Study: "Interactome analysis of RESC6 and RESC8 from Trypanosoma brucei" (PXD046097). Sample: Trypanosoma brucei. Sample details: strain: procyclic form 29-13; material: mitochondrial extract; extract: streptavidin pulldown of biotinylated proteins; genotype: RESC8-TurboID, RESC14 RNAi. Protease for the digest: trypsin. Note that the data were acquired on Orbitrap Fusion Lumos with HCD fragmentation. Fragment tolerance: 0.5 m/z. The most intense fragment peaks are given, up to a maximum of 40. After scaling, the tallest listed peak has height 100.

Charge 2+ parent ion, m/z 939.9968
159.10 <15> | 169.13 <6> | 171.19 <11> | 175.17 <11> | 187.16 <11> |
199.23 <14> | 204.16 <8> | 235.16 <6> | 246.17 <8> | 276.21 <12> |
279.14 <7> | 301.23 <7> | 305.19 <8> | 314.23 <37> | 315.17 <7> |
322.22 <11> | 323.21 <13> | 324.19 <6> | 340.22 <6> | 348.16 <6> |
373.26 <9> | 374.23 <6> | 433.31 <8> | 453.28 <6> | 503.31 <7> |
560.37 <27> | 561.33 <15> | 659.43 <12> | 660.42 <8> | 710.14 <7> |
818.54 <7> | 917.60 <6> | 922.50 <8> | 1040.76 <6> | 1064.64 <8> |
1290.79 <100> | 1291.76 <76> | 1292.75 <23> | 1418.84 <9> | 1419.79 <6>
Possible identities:
- VVDFKPEFVC[+57.0215]LTAPTR [0.99]
Modifications: carbamidomethylation on C10; Theoretical neutral mass: 1877.9710 Da; Intensity explained: 57%; Bond coverage: 10 of 15; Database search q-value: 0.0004; Organism: Trypanosoma brucei; Observed mass: 1877.979 Da; Stretches of unproven order: P6-E7, C10-A13
Fragment annotation:
m/z 171.19: a2
m/z 175.17: y1
m/z 199.23: b2
m/z 276.21: y2
m/z 314.23: b3
m/z 373.26: y3
m/z 433.31: a4
m/z 710.14: y12(2+)
m/z 818.54: y7
m/z 917.60: y8
m/z 1064.64: y9
m/z 1290.79: y11
m/z 1291.76: y11 13C
m/z 1418.84: y12
m/z 1419.79: y12 13C